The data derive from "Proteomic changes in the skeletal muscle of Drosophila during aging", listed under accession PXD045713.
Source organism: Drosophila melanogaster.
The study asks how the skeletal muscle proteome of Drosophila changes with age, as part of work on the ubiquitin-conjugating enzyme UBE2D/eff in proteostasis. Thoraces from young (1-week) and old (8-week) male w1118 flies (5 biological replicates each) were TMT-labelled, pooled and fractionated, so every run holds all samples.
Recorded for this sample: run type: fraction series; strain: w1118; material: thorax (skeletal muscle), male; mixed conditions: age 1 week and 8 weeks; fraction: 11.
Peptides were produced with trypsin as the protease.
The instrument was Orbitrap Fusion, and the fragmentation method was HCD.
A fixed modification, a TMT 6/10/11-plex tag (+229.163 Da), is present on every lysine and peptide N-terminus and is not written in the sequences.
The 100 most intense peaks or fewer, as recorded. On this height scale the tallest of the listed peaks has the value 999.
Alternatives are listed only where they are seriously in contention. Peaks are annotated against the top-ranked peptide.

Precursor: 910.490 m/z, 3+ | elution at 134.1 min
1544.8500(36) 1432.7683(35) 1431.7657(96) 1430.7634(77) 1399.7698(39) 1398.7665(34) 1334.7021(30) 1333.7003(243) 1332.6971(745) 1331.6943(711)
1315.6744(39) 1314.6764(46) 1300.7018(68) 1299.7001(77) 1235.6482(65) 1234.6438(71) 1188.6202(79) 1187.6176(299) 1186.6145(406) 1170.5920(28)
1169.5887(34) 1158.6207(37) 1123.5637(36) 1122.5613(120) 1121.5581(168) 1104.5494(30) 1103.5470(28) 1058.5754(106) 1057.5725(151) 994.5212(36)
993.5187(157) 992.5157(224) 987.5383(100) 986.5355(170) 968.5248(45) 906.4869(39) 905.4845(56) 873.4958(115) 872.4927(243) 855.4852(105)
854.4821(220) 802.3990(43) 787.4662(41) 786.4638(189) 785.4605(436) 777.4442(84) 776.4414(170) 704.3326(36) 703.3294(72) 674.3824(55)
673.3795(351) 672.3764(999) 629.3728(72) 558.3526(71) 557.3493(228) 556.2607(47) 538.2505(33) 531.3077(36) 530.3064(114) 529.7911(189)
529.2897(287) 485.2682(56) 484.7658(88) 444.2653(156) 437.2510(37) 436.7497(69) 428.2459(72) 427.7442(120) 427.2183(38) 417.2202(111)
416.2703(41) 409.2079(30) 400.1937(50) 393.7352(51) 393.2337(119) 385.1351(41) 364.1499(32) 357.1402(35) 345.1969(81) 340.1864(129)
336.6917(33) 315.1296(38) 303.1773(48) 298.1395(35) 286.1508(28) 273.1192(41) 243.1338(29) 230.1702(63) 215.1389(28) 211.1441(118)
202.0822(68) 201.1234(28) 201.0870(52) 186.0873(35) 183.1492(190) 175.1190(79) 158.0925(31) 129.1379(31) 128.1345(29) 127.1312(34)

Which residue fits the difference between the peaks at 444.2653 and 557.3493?
gap=113.0840; residue=leucine or isoleucine (L/I); residue mass=113.0841

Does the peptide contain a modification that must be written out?
None to report.

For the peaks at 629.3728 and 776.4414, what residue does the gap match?
The residue matching the gap of 147.0686 is phenylalanine (F), residue mass 147.0684.

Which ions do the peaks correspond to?
175.1190 (y1 +R) | 303.1773 (y2 +Q) | 417.2202 (y3 +N) | 530.3064 (y4 +L) | 629.3728 (y5 +V) | 776.4414 (y6 +F) | 905.4845 (y7 +E) | 992.5157 (y8 +S) | 1121.5581 (y9 +E) | 1234.6438 (y10 +L) | 1331.6943 (y11 +P) | 1430.7634 (y12 +V) | 345.1969 (b1 +D) | 444.2653 (b2 +V) | 557.3493 (b3 +I) | 672.3764 (b4 +D) | 785.4605 (b5 +I) | 872.4927 (b6 +S) | 986.5355 (b7 +N) | 1057.5725 (b8 +A) | 1186.6145 (b9 +E) | 1299.7001 (b10 +I) | 1398.7665 (b11 +V) | 158.0925 (y1-17) | 286.1508 (y2-17) | 400.1937 (y3-17) | 1103.5470 (y9-18) | 1314.6764 (y11-17) | 854.4821 (b6-18) | 968.5248 (b7-18) | 1169.5887 (b9-17) | 416.2703 (a2) | 1158.6207 (a9) | 183.1492 (internal PL-28) | 186.0873 (internal NA) | 201.0870 (internal AE) | 201.1234 (internal IS) | 202.0822 (internal SN) | 211.1441 (internal PL) | 215.1389 (internal EI-28) | 243.1338 (internal EI) | 273.1192 (internal SNA) | 315.1296 (internal NAE) | 340.1864 (internal PLE) | 364.1499 (internal SEF) | 427.2183 (internal PLES) | 556.2607 (internal PLESE) | 703.3294 (internal PLESEF) | 230.1702 (cleaved tag) | 127.1312 (reporter) | 128.1345 (reporter) | 129.1379 (reporter) | 531.3077 (y4 isotope) | 558.3526 (b3 isotope) | 673.3795 (b4 isotope) | 674.3824 (b4 2nd isotope) | 704.3326 (internal PLESEF isotope) | 777.4442 (y6 isotope) | 786.4638 (b5 isotope) | 787.4662 (b5 2nd isotope) | 855.4852 (b6-18 isotope) | 873.4958 (b6 isotope) | 906.4869 (y7 isotope) | 987.5383 (b7 isotope) | 993.5187 (y8 isotope) | 994.5212 (y8 2nd isotope) | 1058.5754 (b8 isotope) | 1104.5494 (y9-18 isotope) | 1122.5613 (y9 isotope) | 1123.5637 (y9 2nd isotope) | 1170.5920 (b9-17 isotope) | 1187.6176 (b9 isotope) | 1188.6202 (b9 2nd isotope) | 1235.6482 (y10 isotope) | 1300.7018 (b10 isotope) | 1315.6744 (y11-17 isotope) | 1332.6971 (y11 isotope) | 1333.7003 (y11 2nd isotope) | 1334.7021 (y11 3rd isotope) | 1399.7698 (b11 isotope) | 1431.7657 (y12 isotope) | 1432.7683 (y12 2nd isotope)

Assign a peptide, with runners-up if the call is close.
DVIDISNAEIVPLESEFVLNQR (near certain, 99%)